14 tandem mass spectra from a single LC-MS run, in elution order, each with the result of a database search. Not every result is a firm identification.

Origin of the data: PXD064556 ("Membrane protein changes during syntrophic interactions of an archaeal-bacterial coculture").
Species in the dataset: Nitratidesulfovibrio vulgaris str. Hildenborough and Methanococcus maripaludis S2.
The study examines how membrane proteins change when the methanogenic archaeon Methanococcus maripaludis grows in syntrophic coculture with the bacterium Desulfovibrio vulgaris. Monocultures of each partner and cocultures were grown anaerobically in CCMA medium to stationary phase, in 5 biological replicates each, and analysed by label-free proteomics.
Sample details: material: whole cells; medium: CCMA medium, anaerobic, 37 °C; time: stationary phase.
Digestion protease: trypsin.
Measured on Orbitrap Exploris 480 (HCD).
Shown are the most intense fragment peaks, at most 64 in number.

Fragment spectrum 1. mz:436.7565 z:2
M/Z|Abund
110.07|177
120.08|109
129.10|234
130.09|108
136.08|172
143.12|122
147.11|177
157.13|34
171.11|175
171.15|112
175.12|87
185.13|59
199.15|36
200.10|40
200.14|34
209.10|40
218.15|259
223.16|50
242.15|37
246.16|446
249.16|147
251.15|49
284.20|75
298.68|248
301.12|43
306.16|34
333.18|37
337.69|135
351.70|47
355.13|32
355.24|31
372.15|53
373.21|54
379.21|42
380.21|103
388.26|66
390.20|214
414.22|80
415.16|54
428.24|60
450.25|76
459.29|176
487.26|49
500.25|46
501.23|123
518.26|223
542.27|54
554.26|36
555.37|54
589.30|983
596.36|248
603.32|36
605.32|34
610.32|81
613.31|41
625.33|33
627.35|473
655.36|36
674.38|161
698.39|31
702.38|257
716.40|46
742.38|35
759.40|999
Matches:
- RIELDAR, probability 75%
- RIVEEAR, probability 15%
Neutral mass: 871.498 Da
What each peak is (first sequence):
175.12  y1
246.16  y2
603.32  y5
716.40  y6
627.35  b5
698.39  b6
610.32  b5-NH3
428.24  prec-NH3++
Apparently also in the isolation window: LGIAQGDAK (2+), giving y1 147.11, b2 171.11, y2 218.15, b3 284.20, y3 333.18, b4 355.24, y4 390.20, y5 518.26, y6 589.30, y7 702.38, y8 759.40

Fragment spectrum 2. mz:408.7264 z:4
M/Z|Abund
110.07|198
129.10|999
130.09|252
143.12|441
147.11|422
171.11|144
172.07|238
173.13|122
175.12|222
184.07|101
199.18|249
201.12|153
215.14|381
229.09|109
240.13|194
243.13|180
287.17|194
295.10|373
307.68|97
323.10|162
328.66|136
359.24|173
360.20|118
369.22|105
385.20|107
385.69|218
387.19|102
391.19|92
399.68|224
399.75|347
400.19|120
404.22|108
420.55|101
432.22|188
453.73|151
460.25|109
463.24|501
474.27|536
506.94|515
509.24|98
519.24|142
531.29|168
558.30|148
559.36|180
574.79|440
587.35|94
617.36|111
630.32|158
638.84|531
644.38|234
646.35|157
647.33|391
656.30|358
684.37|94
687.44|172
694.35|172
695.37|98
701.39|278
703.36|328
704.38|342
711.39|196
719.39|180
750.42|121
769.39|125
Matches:
- ILEKLEHLHDQEK, probability 99%
PTMs: none
Formula: C72H118N20O23
Calculated mass: 1630.8679 Da
Backbone bonds with an ion: 10 of 12
Source protein: Uncharacterized protein (DVU_1455, Q72C29)
Neutral mass: 1630.876 Da
Order taken from the database: L5-E6, Q11-E12
What each peak is:
147.11  y1
404.22  y3
519.24  y4
656.30  y5
328.66  y5++
769.39  y6
385.20  y6++
453.73  y7++
574.79  y9++
638.84  y10++
703.36  y11++
506.94  y12+++
129.10  y1-H2O
130.09  y1-NH3
387.19  y3-NH3
509.24  y8-H2O++
630.32  y10-NH3++
694.35  y11-H2O++
199.18  a2
110.07  immonium H

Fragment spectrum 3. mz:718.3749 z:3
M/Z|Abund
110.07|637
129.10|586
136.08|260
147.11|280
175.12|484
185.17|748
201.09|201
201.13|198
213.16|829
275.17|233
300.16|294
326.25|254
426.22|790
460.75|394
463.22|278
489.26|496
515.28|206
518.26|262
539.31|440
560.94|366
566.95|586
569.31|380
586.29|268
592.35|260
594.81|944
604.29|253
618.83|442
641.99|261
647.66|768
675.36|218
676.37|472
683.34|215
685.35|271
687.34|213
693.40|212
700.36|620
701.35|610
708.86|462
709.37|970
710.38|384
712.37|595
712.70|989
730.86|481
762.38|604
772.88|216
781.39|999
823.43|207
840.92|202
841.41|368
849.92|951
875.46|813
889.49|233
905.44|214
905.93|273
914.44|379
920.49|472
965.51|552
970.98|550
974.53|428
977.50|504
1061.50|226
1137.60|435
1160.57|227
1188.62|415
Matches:
- VILEHTSANPNGPFHIGHGR, probability 99%
PTMs: none
Formula: C95H145N31O27
Calculated mass: 2152.0926 Da
Backbone bonds with an ion: 15 of 19
Source protein: Arginine--tRNA ligase (argS, Q6LYG5)
Neutral mass: 2152.103 Da
Order taken from the database: A8-N9, P10-N11, G17-G19
What each peak is:
175.12  y1
426.22  y4
539.31  y5
676.37  y6
823.43  y7
920.49  y8
460.75  y8++
977.50  y9
489.26  y9++
1188.62  y11
594.81  y11++
687.34  y13++
730.86  y14++
781.39  y15++
849.92  y16++
914.44  y17++
970.98  y18++
647.66  y18+++
685.35  y19+++
213.16  b2
326.25  b3
592.35  b5
693.40  b6
965.51  b9
586.29  y11-NH3++
772.88  y15-NH3++
840.92  y16-H2O++
841.41  y16-NH3++
905.44  y17-H2O++
905.93  y17-NH3++
185.17  a2
712.37  prec-H2O+++
712.70  prec-NH3+++
110.07  immonium H
Apparently also in the isolation window: AEVYVLSKEEGGR (2+), giving b2 201.09, b3 300.16, b4 463.22, y7 762.38, y8 875.46, y9 974.53, y10 1137.60

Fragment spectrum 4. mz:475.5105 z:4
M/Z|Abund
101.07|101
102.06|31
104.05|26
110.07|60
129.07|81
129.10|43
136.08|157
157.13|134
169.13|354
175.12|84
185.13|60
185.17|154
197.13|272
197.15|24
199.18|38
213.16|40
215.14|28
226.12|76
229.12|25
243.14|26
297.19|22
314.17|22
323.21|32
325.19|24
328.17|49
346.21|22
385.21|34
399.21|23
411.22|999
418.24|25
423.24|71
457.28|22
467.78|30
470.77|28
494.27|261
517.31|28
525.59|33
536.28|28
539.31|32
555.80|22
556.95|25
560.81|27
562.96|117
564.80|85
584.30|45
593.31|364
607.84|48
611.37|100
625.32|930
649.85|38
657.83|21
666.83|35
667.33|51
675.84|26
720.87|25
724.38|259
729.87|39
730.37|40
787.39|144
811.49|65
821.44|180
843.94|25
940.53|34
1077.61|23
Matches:
- VILDEDHFGLDKVKDR, probability 90%
PTMs: none
Formula: C84H135N23O27
Calculated mass: 1897.9898 Da
Backbone bonds with an ion: 9 of 15
Source protein: Lon protease (lon, A0A0H3A8D8)
Neutral mass: 1898.013 Da
Order taken from the database: V1-I2, E5-D6, F8-D11, K14-D15
What each peak is:
175.12  y1
418.24  y3
517.31  y4
323.21  y5++
1077.61  y9
539.31  y9++
607.84  y10++
729.87  y12++
787.39  y13++
843.94  y14++
562.96  y14+++
213.16  b2
720.87  y12-H2O++
667.33  b6-H2O
185.17  a2
102.06  immonium E
110.07  immonium H
730.37  y12++ 13C

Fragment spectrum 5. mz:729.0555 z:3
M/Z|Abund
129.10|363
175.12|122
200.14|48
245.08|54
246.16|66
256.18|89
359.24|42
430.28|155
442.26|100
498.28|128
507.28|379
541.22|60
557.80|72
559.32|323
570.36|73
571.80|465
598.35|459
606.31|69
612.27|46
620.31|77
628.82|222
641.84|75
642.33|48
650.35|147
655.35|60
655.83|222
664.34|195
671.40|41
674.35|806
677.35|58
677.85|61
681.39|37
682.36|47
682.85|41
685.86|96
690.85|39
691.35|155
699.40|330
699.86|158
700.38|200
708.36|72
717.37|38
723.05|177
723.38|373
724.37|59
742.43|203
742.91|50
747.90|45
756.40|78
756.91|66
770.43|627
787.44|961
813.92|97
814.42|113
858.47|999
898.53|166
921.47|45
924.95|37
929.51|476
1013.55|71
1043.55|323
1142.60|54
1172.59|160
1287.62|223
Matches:
- RVWGVTAKDENAAIDEAIAR, probability 99%
PTMs: none
Formula: C94H153N29O31
Calculated mass: 2184.1287 Da
Backbone bonds with an ion: 17 of 19
Source protein: Alcohol dehydrogenase, iron-containing (DVU_2201, Q729Z6)
Neutral mass: 2184.145 Da
Order taken from the database: R1-V2, G4-V5
What each peak is:
175.12  y1
246.16  y2
359.24  y3
430.28  y4
559.32  y5
674.35  y6
787.44  y7
858.47  y8
929.51  y9
1043.55  y10
1172.59  y11
1287.62  y12
708.36  y13++
256.18  b2
442.26  b3
598.35  b5
699.40  b6
770.43  b7
898.53  b8
1013.55  b9
507.28  b9++
1142.60  b10
571.80  b10++
628.82  b11++
664.34  b12++
699.86  b13++
813.92  b15++
681.39  b6-H2O
498.28  b9-H2O++
620.31  b11-NH3++
655.83  b12-NH3++
690.85  b13-H2O++
691.35  b13-NH3++
747.90  b14-NH3++
570.36  a5
671.40  a6
742.43  a7
723.05  prec-H2O+++
723.38  prec-NH3+++
200.14  int(AK)
245.08  int(DE)
814.42  b15++ 13C

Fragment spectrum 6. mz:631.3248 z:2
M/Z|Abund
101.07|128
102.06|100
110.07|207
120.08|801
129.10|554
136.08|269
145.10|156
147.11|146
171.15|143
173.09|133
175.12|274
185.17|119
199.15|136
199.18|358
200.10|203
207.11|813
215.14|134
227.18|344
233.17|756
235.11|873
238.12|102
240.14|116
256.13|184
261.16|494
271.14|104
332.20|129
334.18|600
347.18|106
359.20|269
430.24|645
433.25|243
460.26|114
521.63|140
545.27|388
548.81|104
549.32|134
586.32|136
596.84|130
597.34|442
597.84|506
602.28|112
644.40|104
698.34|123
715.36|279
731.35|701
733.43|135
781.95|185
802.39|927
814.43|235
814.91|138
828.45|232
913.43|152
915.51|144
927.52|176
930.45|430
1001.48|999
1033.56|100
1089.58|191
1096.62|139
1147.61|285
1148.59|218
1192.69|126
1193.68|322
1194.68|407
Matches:
- LFAQAWDAPSR, probability 99%
PTMs: none
Formula: C58H84N16O16
Calculated mass: 1260.6251 Da
Backbone bonds with an ion: 8 of 10
Source protein: Glycoprotease family protein, putative (DVU_0864, Q72DR5)
Neutral mass: 1260.635 Da
Order taken from the database: L1-F2, P9-S10
What each peak is:
175.12  y1
359.20  y3
430.24  y4
545.27  y5
731.35  y6
802.39  y7
930.45  y8
1001.48  y9
261.16  b2
332.20  b3
233.17  a2
238.12  int(APS-H2O)
256.13  int(APS)
347.18  int(FAQ)
101.07  immonium Q
120.08  immonium F

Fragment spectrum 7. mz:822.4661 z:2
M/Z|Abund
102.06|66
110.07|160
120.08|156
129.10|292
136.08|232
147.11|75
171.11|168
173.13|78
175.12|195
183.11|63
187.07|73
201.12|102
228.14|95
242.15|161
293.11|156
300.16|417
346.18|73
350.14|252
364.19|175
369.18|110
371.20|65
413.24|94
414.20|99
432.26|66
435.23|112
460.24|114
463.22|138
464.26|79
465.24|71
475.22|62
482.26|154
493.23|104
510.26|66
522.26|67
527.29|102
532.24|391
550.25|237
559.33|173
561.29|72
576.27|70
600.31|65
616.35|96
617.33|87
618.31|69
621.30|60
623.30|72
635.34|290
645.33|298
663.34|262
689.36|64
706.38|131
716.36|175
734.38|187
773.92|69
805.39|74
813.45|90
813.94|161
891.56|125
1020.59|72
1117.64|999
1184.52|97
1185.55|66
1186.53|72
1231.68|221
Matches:
- LGELNPESQFILKR, probability 90%
PTMs: none
Formula: C74H122N20O22
Calculated mass: 1642.9043 Da
Backbone bonds with an ion: 6 of 13
Source protein: inorganic diphosphatase (ppaC, Q6M0Q0)
Neutral mass: 1642.918 Da
Order taken from the database: L1-G2, E7-K13
What each peak is:
175.12  y1
1020.59  y8
1117.64  y9
559.33  y9++
1231.68  y10
616.35  y10++
171.11  b2
300.16  b3
413.24  b4
527.29  b5
510.26  b5-NH3
813.94  prec-NH3++
102.06  immonium E
120.08  immonium F

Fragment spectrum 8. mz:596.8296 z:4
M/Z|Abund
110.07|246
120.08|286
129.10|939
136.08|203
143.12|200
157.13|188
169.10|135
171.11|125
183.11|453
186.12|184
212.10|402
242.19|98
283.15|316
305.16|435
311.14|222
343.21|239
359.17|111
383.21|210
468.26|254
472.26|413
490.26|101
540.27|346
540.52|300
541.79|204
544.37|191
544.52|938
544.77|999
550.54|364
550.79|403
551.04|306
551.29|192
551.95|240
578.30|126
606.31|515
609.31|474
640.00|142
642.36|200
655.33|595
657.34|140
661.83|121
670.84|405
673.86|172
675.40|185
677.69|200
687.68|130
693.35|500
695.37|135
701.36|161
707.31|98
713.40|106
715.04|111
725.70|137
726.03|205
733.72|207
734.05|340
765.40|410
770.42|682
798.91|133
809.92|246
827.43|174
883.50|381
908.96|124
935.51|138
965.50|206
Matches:
- LKNVFEGHIGTEGVDLMLQRK, probability 90%
PTMs: none
Formula: C105H174N30O31S
Calculated mass: 2383.2682 Da
Backbone bonds with an ion: 7 of 20
Source protein: Anaerobic glycerol-3-phosphate dehydrogenase, B subunit, putative (DVU_1939, Q72AQ3)
Neutral mass: 2383.289 Da
Order taken from the database: L1-K2, N3-V4, F5-E6, G7-I9, G10-D15, L18-K21
What each peak is:
544.37  y4
675.40  y5
673.86  y12++
827.43  y15++
965.50  y17++
715.04  y19+++
242.19  b2
798.91  b15++
129.10  y1-H2O
713.40  b6-H2O
770.42  b7-H2O
110.07  immonium H
120.08  immonium F

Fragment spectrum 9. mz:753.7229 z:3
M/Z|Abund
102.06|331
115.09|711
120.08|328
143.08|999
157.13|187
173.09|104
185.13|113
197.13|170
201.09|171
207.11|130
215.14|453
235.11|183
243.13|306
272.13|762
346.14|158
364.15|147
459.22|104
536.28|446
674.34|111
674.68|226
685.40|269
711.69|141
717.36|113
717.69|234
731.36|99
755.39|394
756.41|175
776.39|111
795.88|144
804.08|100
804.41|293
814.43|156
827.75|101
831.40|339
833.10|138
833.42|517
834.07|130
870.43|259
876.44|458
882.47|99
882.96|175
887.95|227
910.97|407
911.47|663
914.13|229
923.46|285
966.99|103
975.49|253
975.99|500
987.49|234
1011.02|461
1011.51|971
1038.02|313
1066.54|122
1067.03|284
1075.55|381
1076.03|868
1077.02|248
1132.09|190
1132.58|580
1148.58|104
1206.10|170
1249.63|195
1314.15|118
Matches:
- ALTGAALAEVSMRPDGMAGVWR, probability 90%
PTMs: none
Formula: C97H159N29O29S2
Calculated mass: 2258.1300 Da
Backbone bonds with an ion: 8 of 21
Source protein: Lipoprotein, putative (DVU_1366, Q72CB7)
Neutral mass: 2258.147 Da
Order taken from the database: A1-L2, G4-A5, V10-D15, G16-R22
What each peak is:
776.39  y7
731.36  y13++
795.88  y14++
831.40  y15++
887.95  y16++
923.46  y17++
987.49  y19++
1038.02  y20++
185.13  b2
157.13  a2
102.06  immonium E

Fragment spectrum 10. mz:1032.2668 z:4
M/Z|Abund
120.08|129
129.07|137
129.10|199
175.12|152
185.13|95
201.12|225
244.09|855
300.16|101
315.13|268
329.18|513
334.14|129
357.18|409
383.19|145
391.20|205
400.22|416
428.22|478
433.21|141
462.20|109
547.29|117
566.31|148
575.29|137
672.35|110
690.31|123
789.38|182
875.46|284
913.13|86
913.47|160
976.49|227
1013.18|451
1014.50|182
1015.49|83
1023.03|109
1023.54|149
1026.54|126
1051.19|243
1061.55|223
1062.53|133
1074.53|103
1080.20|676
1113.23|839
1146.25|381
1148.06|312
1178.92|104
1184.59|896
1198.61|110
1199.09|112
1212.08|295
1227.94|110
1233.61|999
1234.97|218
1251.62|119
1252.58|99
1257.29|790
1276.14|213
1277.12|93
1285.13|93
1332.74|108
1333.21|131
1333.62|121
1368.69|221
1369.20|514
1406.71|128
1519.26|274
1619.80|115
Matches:
- GADIAFDVVSNPEFLKEGDAVSDFMKPDRVIVGTDSER, probability 99%
PTMs: none
Formula: C180H281N47O62S
Calculated mass: 4125.0001 Da
Backbone bonds with an ion: 19 of 37
Source protein: UDP-glucose 6-dehydrogenase (ugd, Q72AT3)
Neutral mass: 4125.038 Da
Order taken from the database: G1-A2, P12-L15, E17-D19, A20-V21, S22-D23, F24-K26, P27-D28, R29-D35, S36-E37
What each peak is:
175.12  y1
391.20  y3
566.31  y10++
672.35  y12++
875.46  y15++
976.49  y17++
1061.55  y19++
1212.08  y22++
1276.14  y23++
1519.26  y27++
1013.18  y27+++
1051.19  y28+++
1619.80  y29++
1080.20  y29+++
1113.23  y30+++
1146.25  y31+++
1184.59  y32+++
1233.61  y33+++
1257.29  y34+++
129.07  b2
244.09  b3
357.18  b4
428.22  b5
575.29  b6
690.31  b7
789.38  b8
329.18  a4
400.22  a5
547.29  a6
185.13  int(IA)
300.16  int(ADI)
334.14  int(AFD)
433.21  int(AFDV)
120.08  immonium F

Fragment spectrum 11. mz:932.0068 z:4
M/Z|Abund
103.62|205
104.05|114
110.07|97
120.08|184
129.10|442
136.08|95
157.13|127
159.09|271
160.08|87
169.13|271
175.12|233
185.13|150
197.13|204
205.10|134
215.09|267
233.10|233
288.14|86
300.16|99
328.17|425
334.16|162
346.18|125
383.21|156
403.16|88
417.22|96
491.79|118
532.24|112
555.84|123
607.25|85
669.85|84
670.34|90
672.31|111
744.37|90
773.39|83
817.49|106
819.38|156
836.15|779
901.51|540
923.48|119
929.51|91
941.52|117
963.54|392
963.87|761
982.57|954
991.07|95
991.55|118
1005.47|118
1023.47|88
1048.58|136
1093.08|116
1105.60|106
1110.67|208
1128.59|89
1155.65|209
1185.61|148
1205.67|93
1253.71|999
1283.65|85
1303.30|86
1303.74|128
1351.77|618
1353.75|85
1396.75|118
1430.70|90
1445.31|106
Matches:
- MTLADGTFWPVPVTLDVSKDDAAAIKPGQEIALVR, probability 90%
PTMs: none
Formula: C168H270N42O51S
Calculated mass: 3723.9546 Da
Backbone bonds with an ion: 14 of 34
Source protein: sulfate adenylyltransferase (sat, Q72CI8)
Neutral mass: 3723.998 Da
Order taken from the database: M1-T2, G6-F8, P10-V11, P12-V13, T14-L15, S18-I25, P27-V34
What each peak is:
175.12  y1
982.57  y9
491.79  y9++
1110.67  y10
555.84  y10++
941.52  y18++
991.07  y19++
1048.58  y20++
1155.65  y22++
1253.71  y24++
836.15  y24+++
1351.77  y26++
901.51  y26+++
963.54  y27+++
233.10  b2
346.18  b3
417.22  b4
532.24  b5
1023.47  b9
215.09  b2-H2O
328.17  b3-H2O
672.31  b7-H2O
819.38  b8-H2O
1005.47  b9-H2O
205.10  a2
157.13  int(LA-CO)
169.13  int(PV-CO)
185.13  int(LA)
197.13  int(PV)
300.16  int(LAD)
334.16  int(FW)
383.21  int(WPV)
104.05  immonium M
120.08  immonium F
159.09  immonium W
963.87  y27+++ 13C

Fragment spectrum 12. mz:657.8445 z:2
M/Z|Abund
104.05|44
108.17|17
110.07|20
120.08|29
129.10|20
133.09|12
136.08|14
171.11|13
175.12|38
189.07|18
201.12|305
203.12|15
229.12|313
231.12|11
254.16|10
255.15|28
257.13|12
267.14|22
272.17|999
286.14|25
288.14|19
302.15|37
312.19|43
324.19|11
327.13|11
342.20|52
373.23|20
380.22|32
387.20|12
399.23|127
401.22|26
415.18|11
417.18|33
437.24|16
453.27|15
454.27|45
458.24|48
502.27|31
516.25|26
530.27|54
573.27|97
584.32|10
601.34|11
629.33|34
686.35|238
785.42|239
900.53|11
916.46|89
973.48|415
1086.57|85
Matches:
- DLLGMVLDADPR, probability 99%
PTMs: none
Formula: C56H95N15O19S
Calculated mass: 1313.6649 Da
Backbone bonds with an ion: 10 of 11
Source protein: DNA 3'-5' helicase (DVU_0453, Q72EW5)
Neutral mass: 1313.674 Da
Order taken from the database: D1-L2
What each peak is:
175.12  y1
272.17  y2
387.20  y3
458.24  y4
573.27  y5
686.35  y6
785.42  y7
916.46  y8
973.48  y9
1086.57  y10
229.12  b2
342.20  b3
399.23  b4
530.27  b5
629.33  b6
254.16  y2-H2O
255.15  y2-NH3
324.19  b3-H2O
201.12  a2
502.27  a5
601.34  a6
171.11  int(LG)
189.07  int(GM)
203.12  int(MV-CO)
231.12  int(MV)
288.14  int(GMV)
302.15  int(LGM)
401.22  int(LGMV)
415.18  int(LDAD)
104.05  immonium M

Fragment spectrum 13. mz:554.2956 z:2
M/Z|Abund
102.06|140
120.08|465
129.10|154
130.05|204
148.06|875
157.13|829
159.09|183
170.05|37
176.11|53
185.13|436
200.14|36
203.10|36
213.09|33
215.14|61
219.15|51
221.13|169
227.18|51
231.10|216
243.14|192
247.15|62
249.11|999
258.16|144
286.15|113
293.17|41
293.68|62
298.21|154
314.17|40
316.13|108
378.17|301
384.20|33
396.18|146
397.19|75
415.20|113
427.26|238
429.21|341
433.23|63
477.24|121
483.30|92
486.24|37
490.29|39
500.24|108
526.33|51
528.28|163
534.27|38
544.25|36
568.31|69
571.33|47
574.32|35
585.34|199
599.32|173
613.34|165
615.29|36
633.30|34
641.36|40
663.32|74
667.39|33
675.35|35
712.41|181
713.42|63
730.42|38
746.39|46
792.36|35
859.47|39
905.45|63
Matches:
- AILEWVFTE, probability 99%
PTMs: none
Formula: C54H78N10O15
Calculated mass: 1106.5648 Da
Backbone bonds with an ion: 7 of 8
Source protein: Ornithine carbamoyltransferase (argF, Q72D35)
Neutral mass: 1106.577 Da
Order taken from the database: A1-I2
What each peak is:
148.06  y1
249.11  y2
396.18  y3
185.13  b2
298.21  b3
427.26  b4
613.34  b5
712.41  b6
859.47  b7
130.05  y1-H2O
231.10  y2-H2O
378.17  y3-H2O
477.24  y4-H2O
663.32  y5-H2O
792.36  y6-H2O
905.45  y7-H2O
157.13  a2
585.34  a5
215.14  int(LE-CO)
219.15  int(VF-CO)
227.18  int(IL)
243.14  int(LE)
247.15  int(VF)
258.16  int(WV-CO)
286.15  int(WV)
316.13  int(EW)
397.19  int(EWV-H2O)
415.20  int(EWV)
429.21  int(LEW)
433.23  int(WVF)
528.28  int(LEWV)
102.06  immonium E
120.08  immonium F
159.09  immonium W

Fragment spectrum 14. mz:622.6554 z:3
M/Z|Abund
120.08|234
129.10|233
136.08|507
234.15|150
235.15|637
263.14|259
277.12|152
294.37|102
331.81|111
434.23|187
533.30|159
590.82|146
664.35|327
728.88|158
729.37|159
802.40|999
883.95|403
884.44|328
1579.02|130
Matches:
- VYFEFDKFDLKAESK, probability 99%
PTMs: none
Formula: C89H128N18O26
Calculated mass: 1864.9247 Da
Backbone bonds with an ion: 8 of 14
Source protein: Peptidoglycan-associated lipoprotein (pal, Q726K3)
Neutral mass: 1864.944 Da
Order taken from the database: K7-K11, A12-E13, S14-K15
What each peak is:
234.15  y2
434.23  y4
533.30  y9++
590.82  y10++
664.35  y11++
728.88  y12++
802.40  y13++
883.95  y14++
263.14  b2
129.10  y1-H2O
235.15  a2
277.12  int(FE)
120.08  immonium F
136.08  immonium Y